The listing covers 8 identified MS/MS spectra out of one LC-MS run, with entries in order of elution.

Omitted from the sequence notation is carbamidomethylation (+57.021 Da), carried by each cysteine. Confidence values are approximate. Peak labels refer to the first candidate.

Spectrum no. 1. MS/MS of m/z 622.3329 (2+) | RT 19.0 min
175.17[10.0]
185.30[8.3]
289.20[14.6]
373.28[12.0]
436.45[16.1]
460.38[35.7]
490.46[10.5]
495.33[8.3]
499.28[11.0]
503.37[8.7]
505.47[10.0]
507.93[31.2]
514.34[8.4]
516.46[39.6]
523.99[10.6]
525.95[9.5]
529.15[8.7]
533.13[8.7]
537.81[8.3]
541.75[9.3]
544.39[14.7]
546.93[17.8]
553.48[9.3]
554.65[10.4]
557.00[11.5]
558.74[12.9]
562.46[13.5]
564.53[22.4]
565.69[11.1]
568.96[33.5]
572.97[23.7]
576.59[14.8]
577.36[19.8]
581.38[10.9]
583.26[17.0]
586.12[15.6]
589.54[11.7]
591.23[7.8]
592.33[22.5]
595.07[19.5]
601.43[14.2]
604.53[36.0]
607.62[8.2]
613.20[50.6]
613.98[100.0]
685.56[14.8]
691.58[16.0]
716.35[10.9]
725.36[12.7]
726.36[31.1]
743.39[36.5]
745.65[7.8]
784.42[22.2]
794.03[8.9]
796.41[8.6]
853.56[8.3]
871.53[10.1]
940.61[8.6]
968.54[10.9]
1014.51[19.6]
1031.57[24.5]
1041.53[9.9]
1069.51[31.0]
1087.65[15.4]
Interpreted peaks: 175.17 y1, 460.38 y3, 743.39 y6, 871.53 y7, 436.45 y7++, 1031.57 y8, 516.46 y8++, 572.97 y9++, 373.28 b3, 784.42 b7, 940.61 b8, 1069.51 b9, 725.36 y6-H2O, 726.36 y6-NH3, 1014.51 y8-NH3, 581.38 b5-NH3, 1041.53 a9, 613.20 parent-H2O++
Putative peptide: VICKPADRER
Certainty: 0.99
Molecular formula: C51H90N18O16S | Explained intensity: 36% | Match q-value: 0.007

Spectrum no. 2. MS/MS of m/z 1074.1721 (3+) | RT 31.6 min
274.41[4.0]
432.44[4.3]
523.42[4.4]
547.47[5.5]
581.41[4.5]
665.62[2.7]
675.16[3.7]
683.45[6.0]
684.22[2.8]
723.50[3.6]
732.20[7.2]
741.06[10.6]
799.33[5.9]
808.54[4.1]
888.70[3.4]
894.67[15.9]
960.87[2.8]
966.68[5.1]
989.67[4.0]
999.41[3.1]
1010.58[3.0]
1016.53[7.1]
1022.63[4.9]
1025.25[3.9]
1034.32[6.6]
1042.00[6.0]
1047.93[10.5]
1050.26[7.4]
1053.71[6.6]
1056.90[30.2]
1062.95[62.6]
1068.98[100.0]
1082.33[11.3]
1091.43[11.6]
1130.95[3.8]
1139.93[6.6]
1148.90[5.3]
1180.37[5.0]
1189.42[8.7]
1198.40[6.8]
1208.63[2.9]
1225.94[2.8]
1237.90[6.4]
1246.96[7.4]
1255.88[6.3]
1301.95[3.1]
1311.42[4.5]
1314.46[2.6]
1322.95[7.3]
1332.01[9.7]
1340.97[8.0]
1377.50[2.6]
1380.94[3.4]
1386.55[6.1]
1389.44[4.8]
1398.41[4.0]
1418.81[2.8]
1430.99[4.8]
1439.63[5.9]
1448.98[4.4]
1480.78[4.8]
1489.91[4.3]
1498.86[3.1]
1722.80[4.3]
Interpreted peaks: 432.44 y3, 547.47 y4, 1480.78 y12, 741.06 y12++, 1091.43 y19++, 1340.97 y24++, 1398.41 y25++, 1208.63 b12-NH3, 1722.80 b17-H2O, 1082.33 y19-H2O++ or y19-NH3++, 1189.42 y21-H2O++ or y21-NH3++, 1332.01 y24-H2O++ or y24-NH3++, 1068.98 parent-NH3+++
Putative peptide: QPVTDGLDVDNAGIETDDRGFIETDDRTR
Certainty: 0.90
Molecular formula: C132H210N40O54 | Explained intensity: 35% | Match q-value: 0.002

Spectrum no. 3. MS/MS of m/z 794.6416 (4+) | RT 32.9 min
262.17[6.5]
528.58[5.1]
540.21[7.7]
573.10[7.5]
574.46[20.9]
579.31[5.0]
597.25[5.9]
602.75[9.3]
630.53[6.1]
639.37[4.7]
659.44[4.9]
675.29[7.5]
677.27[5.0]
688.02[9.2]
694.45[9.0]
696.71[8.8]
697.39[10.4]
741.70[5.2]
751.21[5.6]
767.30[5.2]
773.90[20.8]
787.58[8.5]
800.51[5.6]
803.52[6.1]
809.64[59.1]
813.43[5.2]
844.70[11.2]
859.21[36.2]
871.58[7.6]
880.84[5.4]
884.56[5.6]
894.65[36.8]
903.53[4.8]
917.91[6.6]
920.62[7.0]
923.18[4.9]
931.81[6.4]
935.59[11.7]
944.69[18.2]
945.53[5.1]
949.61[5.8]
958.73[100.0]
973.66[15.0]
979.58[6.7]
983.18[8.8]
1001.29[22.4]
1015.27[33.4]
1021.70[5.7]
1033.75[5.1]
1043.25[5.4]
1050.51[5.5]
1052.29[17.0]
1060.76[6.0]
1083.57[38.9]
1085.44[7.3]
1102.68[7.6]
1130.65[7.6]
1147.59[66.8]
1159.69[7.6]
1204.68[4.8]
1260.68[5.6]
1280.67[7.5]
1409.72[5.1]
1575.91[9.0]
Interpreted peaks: 579.31 y5, 694.45 y6, 935.59 y8, 1050.51 y9, 1147.59 y10, 574.46 y10++, 1260.68 y11, 1280.67 y24++, 871.58 b8, 1204.68 b11, 602.75 b11++, 773.90 b15++, 809.64 b16++, 859.21 b17++, 894.65 b18++, 958.73 b19++, 1015.27 b20++, 1130.65 y10-NH3, 688.02 b13-H2O++, 800.51 b16-H2O++, 949.61 b19-H2O++, 1001.29 b29+++ or y29-H2O+++
Putative peptide: RASEGDRVFADTSPGAVAQIPDQLDVTGM(+15.99)R
Certainty: 0.99
Molecular formula: C132H215N41O48S | Explained intensity: 59% | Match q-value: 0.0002

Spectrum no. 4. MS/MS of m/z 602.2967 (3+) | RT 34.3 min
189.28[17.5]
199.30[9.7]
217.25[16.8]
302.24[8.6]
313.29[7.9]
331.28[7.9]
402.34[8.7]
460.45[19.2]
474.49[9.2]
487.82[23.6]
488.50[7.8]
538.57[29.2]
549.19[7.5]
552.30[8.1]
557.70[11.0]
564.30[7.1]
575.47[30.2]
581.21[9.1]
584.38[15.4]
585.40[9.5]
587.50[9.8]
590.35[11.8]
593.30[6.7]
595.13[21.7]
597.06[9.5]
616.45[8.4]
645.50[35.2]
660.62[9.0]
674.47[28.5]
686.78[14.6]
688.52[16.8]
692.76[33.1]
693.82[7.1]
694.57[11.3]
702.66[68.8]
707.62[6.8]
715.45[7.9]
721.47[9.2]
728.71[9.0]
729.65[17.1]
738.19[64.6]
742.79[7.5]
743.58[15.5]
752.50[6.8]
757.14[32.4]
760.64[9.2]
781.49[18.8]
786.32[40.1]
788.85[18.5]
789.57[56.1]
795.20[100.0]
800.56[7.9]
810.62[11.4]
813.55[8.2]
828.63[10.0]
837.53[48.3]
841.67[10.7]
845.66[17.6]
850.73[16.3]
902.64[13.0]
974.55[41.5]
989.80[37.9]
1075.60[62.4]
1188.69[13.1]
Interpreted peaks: 460.45 y4, 575.47 y5, 674.47 y6, 837.53 y7, 974.55 y8, 487.82 y8++, 1075.60 y9, 538.57 y9++, 1188.69 y10, 595.13 y10++, 645.50 y11++, 702.66 y12++, 738.19 y13++, 795.20 y14++, 845.66 y15++, 564.30 y15+++, 217.25 b2, 331.28 b3, 402.34 b4, 313.29 b3-H2O
Putative peptide: DTNANTITHYVDATLR
Certainty: 0.99
Molecular formula: C76H121N23O28 | Explained intensity: 51% | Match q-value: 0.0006

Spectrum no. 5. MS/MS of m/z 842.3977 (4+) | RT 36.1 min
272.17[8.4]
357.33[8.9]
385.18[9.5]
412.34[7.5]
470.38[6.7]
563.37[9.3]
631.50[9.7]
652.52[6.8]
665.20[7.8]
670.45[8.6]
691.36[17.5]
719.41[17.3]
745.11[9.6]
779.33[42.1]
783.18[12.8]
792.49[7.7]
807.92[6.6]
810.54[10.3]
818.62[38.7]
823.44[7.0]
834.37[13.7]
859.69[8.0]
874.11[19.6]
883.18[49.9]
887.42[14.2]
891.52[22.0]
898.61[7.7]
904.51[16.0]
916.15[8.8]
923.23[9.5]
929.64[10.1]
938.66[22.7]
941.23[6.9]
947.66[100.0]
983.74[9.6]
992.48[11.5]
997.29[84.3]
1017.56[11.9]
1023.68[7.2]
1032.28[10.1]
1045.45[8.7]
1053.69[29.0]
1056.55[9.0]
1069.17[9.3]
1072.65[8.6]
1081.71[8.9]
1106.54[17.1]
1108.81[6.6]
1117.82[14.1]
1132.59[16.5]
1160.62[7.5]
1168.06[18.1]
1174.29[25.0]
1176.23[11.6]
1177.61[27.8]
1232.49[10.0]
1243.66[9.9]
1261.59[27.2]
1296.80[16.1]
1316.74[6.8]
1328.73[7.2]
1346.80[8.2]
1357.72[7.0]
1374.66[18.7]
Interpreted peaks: 412.34 y3, 783.18 y13++, 818.62 y14++, 883.18 y15++, 947.66 y16++, 997.29 y17++, 665.20 y17+++, 1053.69 y18++, 1232.49 y21++, 1296.80 y22++, 357.33 b3, 904.51 b8, 1017.56 b9, 1132.59 b10, 1261.59 b11, 631.50 b11++, 1374.66 b12, 874.11 y15-H2O++, 938.66 y16-H2O++, 670.45 b6-H2O, 887.42 b8-NH3, 1243.66 b11-H2O, 1357.72 b12-NH3
Putative peptide: EKVDDTSELDELVEEAEEVRSEASQHHQK
Certainty: 0.90
Molecular formula: C138H220N40O58 | Explained intensity: 53% | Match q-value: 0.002

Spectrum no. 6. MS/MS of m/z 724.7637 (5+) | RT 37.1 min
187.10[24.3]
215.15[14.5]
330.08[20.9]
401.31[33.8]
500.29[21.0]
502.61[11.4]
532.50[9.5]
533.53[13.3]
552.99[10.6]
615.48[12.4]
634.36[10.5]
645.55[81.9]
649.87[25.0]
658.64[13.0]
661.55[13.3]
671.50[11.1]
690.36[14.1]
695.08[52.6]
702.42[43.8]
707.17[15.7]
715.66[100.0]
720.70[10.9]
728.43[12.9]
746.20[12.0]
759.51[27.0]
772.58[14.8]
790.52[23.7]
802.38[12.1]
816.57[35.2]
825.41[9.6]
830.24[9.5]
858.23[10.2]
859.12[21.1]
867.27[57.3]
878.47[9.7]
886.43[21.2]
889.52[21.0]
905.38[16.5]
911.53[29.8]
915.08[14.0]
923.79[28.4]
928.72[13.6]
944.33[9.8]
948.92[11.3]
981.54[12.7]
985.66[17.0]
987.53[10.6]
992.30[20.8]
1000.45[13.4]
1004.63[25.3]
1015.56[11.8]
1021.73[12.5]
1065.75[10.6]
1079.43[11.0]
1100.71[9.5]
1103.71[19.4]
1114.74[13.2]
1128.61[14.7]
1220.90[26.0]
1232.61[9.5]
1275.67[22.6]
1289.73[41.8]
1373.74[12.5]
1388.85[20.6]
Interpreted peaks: 532.50 y4, 661.55 y5, 790.52 y6, 1004.63 y8, 1103.71 y9, 1232.61 y10, 1289.73 y11, 645.55 y11++, 1388.85 y12, 695.08 y12++, 759.51 y13++, 816.57 y14++, 867.27 y15++, 923.79 y16++, 1021.73 y18++, 1114.74 y19++, 1220.90 y21++, 911.53 y24+++, 215.15 b2, 330.08 b3, 401.31 b4, 500.29 b5, 187.10 a2, 1015.56 a10, 889.52 b8 or y7
Putative peptide: DVDAVFLEPGHPDWPVITNEVGEVDVEETKKR
Certainty: 0.99
Molecular formula: C161H247N41O54 | Explained intensity: 51% | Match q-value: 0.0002

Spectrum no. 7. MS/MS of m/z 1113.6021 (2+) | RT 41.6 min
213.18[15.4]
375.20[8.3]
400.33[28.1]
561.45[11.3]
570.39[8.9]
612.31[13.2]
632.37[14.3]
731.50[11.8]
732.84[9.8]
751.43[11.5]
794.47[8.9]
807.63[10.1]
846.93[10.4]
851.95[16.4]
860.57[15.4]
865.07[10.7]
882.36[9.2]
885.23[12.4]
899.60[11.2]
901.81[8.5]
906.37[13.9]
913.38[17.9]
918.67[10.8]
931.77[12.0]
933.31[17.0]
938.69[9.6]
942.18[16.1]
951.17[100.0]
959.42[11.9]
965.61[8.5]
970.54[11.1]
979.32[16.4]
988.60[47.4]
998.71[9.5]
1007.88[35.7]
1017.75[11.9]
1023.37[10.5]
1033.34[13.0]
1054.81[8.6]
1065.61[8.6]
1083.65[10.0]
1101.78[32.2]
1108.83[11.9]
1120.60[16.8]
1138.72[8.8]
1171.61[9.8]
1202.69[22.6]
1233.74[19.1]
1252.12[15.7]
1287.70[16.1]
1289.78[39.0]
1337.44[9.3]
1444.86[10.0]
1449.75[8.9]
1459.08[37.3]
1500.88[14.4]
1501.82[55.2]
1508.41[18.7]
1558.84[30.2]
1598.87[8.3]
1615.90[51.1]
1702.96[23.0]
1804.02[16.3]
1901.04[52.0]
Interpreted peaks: 375.20 y3, 561.45 y5, 632.37 y6, 731.50 y7, 860.57 y8, 931.77 y9, 988.60 y10, 1101.78 y11, 1202.69 y12, 1289.78 y13, 1501.82 y15, 751.43 y15++, 1558.84 y16, 1615.90 y17, 1702.96 y18, 851.95 y18++, 1804.02 y19, 1901.04 y20, 951.17 y20++, 1007.88 y21++, 213.18 b2, 970.54 y10-H2O, 1083.65 y11-H2O, 1598.87 y17-NH3, 942.18 y20-H2O++, 998.71 y21-H2O++, 794.47 a9
Putative peptide: VLLPTSGGPDSTLGAEVASVLSR
Certainty: 0.99
Molecular formula: C96H164N26O34 | Explained intensity: 58% | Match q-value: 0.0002

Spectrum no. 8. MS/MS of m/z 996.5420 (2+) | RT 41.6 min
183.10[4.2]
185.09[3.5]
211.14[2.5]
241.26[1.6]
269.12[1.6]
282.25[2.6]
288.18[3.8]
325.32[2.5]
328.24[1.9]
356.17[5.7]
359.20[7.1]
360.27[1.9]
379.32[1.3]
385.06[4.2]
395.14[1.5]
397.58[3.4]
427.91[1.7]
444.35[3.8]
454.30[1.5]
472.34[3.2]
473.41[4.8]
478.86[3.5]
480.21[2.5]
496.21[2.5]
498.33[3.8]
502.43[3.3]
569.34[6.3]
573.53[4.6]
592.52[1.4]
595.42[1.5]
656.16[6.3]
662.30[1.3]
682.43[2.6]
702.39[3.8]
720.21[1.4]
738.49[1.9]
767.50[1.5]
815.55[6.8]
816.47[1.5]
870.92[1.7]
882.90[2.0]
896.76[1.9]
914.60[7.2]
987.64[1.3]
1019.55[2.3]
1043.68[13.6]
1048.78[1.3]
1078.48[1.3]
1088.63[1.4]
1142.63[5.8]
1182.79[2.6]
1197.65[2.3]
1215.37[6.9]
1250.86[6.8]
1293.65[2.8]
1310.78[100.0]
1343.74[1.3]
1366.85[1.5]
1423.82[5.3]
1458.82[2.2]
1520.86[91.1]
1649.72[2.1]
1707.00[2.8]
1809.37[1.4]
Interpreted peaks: 502.43 y5, 573.53 y6, 702.39 y7, 815.55 y8, 914.60 y9, 1043.68 y10, 1142.63 y11, 1310.78 y13, 656.16 y13++, 1423.82 y14, 1520.86 y15, 1707.00 y17, 185.09 b2, 472.34 b5, 569.34 b6, 682.43 b7, 1293.65 y13-NH3, 325.32 b4-H2O, 454.30 b5-H2O, 444.35 a5, 816.47 y8 iso1
Putative peptide: ALTGEPLPAVEVLEAAAGRQ
Certainty: 0.99
Molecular formula: C87H146N24O29 | Explained intensity: 71% | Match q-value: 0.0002

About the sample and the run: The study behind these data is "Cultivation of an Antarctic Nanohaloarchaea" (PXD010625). Sample details: run type: fraction series; organism: Candidatus Nanohaloarchaeum antarcticus with Halorubrum lacusprofundi (enrichment co-culture); material: cells (whole cell protein extract); extract: SDS-PAGE gel slice, in-gel trypsin digest; fraction: gel slice 52-95 kDa. Enzyme: trypsin. Instrument = Orbitrap Fusion Lumos. Low-resolution MS/MS; allow 0.5 m/z on fragment masses.